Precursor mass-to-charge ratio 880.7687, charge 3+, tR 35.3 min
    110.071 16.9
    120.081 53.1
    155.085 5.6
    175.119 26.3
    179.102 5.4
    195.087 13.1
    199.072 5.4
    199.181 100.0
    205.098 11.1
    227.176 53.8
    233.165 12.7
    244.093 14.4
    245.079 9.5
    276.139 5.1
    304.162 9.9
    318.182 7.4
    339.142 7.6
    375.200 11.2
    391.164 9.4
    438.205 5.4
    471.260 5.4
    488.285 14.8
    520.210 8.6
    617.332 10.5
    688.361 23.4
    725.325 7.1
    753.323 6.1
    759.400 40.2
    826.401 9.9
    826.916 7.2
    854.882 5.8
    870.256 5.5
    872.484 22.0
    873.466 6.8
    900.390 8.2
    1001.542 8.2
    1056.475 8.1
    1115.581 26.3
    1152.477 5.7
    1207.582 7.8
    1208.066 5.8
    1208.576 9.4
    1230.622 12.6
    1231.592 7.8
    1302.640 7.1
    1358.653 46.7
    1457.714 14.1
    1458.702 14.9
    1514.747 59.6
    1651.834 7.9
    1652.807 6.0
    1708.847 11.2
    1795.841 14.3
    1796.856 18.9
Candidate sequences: {"ILFGADEVSGHGVGADNELAAELAER": 0.99}
Elemental formula: C113H178N32O41
Error: +0.6 ppm
Intensity explained: 80%
Bond coverage: 17 of 25
From protein: Tubulin-like protein CetZ5 (cetZ5, D4GU26)
Species: Haloferax volcanii
Marked peaks:
- 110.071: imm(H)
- 120.081: imm(F)
- 175.119: y1
- 195.087: int(GH)
- 199.181: a2
- 205.098: int(FG)
- 227.176: b2
- 244.093: int(NE)
- 245.079: int(DE)
- 304.162: y2
- 318.182: int(LFG)
- 339.142: int(SGHG)
- 375.200: y3
- 391.164: int(FGAD)
- 471.260: y4-NH3
- 488.285: y4
- 617.332: b6
- 688.361: y6
- 759.400: y7
- 826.401: y16++
- 872.484: y8
- 1001.542: y9
- 1115.581: y10
- 1207.582: y24++
- 1358.653: y13
- 1457.714: y14
- 1514.747: y15
- 1651.834: y16
- 1708.847: y17
- 1795.841: y18
- 1796.856: y18 isotope

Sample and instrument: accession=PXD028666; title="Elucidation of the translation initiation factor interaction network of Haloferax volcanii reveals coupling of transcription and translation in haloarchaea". The biological source of the sample is Haloferax volcanii. Conditions of this sample: material: cytoplasmic extract, nickel affinity eluate; extract: His6-tag co-affinity isolation, tryptic digest. The digest was prepared with trypsin. MS/MS on LTQ Orbitrap Velos, fragmentation by HCD.